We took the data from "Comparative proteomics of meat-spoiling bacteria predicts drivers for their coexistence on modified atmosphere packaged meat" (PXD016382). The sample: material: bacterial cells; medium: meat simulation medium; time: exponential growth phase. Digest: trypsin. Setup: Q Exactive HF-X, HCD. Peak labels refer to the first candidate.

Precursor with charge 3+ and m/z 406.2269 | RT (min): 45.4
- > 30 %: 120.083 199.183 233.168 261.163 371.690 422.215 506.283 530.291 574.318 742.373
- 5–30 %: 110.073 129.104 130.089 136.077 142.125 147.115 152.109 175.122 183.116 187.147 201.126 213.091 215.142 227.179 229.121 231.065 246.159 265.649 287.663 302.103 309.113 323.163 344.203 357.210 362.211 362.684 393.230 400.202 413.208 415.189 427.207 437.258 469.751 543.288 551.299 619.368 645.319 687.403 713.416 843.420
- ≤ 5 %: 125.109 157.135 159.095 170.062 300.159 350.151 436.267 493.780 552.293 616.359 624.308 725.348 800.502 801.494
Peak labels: 175.122 is y1 +R, 246.159 is y2 +A, 393.230 is y3 +F, 530.291 is y4 +H, 265.649 is y4++, 645.319 is y5 +D, 323.163 is y5++, 742.373 is y6 +P, 371.690 is y6++, 843.420 is y7 +T, 422.215 is y7++, 552.293 is y9++ +FL, 261.163 is b2 +IF, 725.348 is y6-NH3, 362.684 is y6-H2O++, 413.208 is y7-H2O++, 469.751 is y8-H2O++, 543.288 is y9-H2O++, 233.168 is a2, 187.147 is internal-LT-CO, 213.091 is internal-PD, 215.142 is internal-LT, 344.203 is internal-FLT-H2O, 350.151 is internal-PDH, 362.211 is internal-FLT, 110.073 is Imm-H, 120.083 is Imm-F
ID: IFLTPDHFAR (prob. 99%)
Modifications: none
Formula: C58H85N15O14
Share of listed intensity explained: 61%
Cleavages seen: 9 of 9
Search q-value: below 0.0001
Probably mixed in: LDDAIIHYVR/3 at m/z 405.56, with 229.121 is b2, 415.189 is b4, 437.258 is y3, 574.318 is y4, 687.403 is y5